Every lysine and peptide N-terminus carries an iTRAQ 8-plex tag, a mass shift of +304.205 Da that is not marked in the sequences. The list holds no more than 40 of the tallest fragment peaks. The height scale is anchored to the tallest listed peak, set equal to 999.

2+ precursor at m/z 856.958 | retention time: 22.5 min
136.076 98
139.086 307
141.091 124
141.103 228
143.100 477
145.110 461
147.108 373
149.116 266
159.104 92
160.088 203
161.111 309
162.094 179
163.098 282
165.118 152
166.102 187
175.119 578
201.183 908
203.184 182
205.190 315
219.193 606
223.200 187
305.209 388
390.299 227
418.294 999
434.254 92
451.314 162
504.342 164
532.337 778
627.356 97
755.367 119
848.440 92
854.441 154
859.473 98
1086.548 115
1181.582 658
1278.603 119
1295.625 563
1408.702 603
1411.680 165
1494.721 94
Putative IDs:
* LNPTEVTTYTNR: probable
Mods: only the fixed ones; Formula: C67[13C]7H121N20[15N]O25; Monoisotopic mass: 1711.9048 Da; Intensity explained: 38%; Bonds covered: 5 of 11; Measured neutral mass: 1711.901 Da
Explained peaks: {"136.076": "immonium Y", "175.119": "y1", "390.299": "a1", "418.294": "b1", "504.342": "a2", "532.337": "b2", "755.367": "y6", "848.440": "p-NH3^2", "854.441": "y7", "859.473": "b5", "1181.582": "y10", "1278.603": "y11-NH3", "1295.625": "y11"}

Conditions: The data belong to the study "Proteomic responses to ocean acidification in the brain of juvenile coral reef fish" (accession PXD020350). The sample is from Acanthochromis polyacanthus. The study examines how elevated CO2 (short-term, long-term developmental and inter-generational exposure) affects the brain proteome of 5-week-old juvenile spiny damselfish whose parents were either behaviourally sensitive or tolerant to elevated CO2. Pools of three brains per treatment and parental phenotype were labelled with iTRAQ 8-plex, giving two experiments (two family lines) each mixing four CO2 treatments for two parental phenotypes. Experimental condition: material: whole brain; time: juvenile, 5 weeks old; extract: protein, tryptic peptides, SCX fractionated; mixed channels: control and elevated CO2 (short-term, long-term, inter-generational) for sensitive and tolerant parental phenotypes. Digestion was done with trypsin. The mass spectrometer was Q Exactive HF.